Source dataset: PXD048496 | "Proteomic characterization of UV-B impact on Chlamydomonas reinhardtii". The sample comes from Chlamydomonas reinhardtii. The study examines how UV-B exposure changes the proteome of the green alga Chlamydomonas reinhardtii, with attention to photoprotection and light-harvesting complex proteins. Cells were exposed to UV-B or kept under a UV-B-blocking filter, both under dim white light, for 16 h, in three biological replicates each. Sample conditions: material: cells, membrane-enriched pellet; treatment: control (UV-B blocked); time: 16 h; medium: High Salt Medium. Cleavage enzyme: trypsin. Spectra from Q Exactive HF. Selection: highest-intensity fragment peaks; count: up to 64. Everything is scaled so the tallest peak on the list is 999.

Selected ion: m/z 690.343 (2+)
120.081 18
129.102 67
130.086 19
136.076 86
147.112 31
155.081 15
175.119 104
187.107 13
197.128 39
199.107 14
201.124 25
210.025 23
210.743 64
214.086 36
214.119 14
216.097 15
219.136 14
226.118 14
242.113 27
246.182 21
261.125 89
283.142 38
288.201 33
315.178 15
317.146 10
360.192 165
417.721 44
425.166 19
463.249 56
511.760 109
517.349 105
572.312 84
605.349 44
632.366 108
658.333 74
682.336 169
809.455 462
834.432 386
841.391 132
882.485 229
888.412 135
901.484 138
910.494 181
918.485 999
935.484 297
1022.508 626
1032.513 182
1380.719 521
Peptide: (-17.03)-QFVSTSDDKTIR
Certainty: 99%
Competing matches: -
Formula: C59H94N16O22 | Calculated monoisotopic mass: 1378.6729 Da | From protein: Pre-mRNA-processing factor 17 (CHLRE_04g226450v5, A0A2K3DUN6) | Organism: Chlamydomonas reinhardtii | Observed mass: 1378.671 Da
Annotated peaks:
120.081 18 F immonium
129.102 67 n/a
130.086 19 n/a
136.076 86 n/a
147.112 31 n/a
155.081 15 n/a
175.119 104 y1+
187.107 13 n/a
197.128 39 n/a
199.107 14 n/a
201.124 25 n/a
210.025 23 n/a
210.743 64 n/a
214.086 36 n/a
214.119 14 n/a
216.097 15 n/a
219.136 14 n/a
226.118 14 n/a
242.113 27 n/a
246.182 21 n/a
261.125 89 n/a
283.142 38 n/a
288.201 33 y2+
315.178 15 n/a
317.146 10 n/a
360.192 165 n/a
417.721 44 y7++
425.166 19 n/a
463.249 56 n/a
511.760 109 y9++
517.349 105 y4+
572.312 84 n/a
605.349 44 n/a
632.366 108 y5+
658.333 74 n/a
682.336 169 n/a
809.455 462 n/a
834.432 386 y7+
841.391 132 n/a
882.485 229 n/a
888.412 135 n/a
901.484 138 n/a
910.494 181 n/a
918.485 999 n/a
935.484 297 y8+
1022.508 626 y9+
1032.513 182 n/a
1380.719 521 n/a